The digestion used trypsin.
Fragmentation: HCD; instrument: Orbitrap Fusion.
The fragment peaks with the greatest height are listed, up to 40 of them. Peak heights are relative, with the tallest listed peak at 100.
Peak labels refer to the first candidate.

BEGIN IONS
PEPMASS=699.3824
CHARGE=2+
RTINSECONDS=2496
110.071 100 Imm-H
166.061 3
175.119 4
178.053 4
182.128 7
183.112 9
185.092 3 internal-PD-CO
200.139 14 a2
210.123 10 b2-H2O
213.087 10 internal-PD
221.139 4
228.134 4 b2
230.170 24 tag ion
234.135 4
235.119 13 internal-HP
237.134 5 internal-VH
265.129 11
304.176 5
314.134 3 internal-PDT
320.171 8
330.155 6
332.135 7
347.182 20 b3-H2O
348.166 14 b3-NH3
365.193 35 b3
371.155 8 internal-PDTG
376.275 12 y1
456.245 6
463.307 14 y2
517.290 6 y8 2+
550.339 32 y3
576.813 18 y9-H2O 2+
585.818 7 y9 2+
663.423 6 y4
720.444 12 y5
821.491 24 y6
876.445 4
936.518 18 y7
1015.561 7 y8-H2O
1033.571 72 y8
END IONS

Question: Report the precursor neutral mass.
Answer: Applying (m/z − 1.00728) × 2 yields 1396.750 Da.

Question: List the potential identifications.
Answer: QVHPDTGISSK(+229.16) (almost certain, 99%)

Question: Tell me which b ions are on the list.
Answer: b2 and b3.

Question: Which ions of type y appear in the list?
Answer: y1, y2, y3, y4, y5, y6, y7, y8 and y9.